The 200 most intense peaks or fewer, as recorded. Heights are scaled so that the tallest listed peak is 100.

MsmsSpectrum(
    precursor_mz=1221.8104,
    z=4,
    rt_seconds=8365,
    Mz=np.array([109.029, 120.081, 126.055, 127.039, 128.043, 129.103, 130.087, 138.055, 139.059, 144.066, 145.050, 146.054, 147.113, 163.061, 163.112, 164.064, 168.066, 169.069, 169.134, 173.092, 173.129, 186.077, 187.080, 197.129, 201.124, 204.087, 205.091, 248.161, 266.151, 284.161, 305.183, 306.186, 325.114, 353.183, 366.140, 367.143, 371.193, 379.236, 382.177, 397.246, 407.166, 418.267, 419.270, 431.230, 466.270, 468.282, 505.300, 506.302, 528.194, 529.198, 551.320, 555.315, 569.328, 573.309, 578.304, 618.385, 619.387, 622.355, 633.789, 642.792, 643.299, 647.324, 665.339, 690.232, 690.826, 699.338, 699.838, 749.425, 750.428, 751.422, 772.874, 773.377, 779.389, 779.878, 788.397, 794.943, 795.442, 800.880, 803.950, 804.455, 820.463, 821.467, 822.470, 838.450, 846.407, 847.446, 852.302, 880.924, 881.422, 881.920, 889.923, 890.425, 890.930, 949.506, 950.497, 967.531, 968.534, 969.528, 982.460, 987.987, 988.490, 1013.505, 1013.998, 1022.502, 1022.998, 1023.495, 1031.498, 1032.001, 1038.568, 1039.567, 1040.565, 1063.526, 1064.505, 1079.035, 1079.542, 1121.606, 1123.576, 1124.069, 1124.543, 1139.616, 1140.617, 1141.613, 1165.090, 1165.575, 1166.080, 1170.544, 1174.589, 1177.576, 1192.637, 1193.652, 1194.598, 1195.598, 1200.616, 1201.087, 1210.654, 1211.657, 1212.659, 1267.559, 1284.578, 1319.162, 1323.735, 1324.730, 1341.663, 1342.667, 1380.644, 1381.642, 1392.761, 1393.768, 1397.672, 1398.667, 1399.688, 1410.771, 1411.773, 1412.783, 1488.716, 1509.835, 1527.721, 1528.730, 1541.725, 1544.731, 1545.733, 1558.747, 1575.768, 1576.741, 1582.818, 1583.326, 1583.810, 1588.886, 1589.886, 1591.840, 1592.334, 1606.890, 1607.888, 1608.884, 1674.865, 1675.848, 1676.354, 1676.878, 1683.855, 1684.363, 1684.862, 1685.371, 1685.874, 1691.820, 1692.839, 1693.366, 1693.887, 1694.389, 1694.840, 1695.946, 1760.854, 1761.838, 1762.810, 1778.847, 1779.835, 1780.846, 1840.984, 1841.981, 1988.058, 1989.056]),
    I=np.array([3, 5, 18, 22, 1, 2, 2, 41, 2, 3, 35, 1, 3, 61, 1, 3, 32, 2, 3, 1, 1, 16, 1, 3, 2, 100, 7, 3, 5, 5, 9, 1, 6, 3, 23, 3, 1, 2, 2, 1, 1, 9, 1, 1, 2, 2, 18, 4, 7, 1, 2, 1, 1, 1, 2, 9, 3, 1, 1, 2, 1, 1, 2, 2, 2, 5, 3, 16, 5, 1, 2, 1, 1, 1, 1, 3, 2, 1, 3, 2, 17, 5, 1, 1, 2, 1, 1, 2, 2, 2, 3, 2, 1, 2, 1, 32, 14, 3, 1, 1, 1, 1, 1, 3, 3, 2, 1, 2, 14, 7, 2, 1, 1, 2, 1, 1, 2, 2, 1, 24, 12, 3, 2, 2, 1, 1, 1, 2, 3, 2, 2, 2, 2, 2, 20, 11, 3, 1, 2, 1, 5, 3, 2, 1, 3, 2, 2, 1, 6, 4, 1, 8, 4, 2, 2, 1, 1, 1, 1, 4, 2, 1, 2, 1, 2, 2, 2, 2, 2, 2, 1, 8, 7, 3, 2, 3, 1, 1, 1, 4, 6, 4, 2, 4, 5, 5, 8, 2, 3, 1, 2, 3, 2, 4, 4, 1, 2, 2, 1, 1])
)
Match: unidentified
Measured neutral mass: 4883.212 Da

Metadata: Sample source (organism): Homo sapiens. The sample: strain: Huh7.5; material: hepatoma cells; treatment: transfected with eYFP-ATZ; extract: GFP-Trap pull-down of eYFP-ATZ. Digest: trypsin. Spectra were acquired by HCD fragmentation.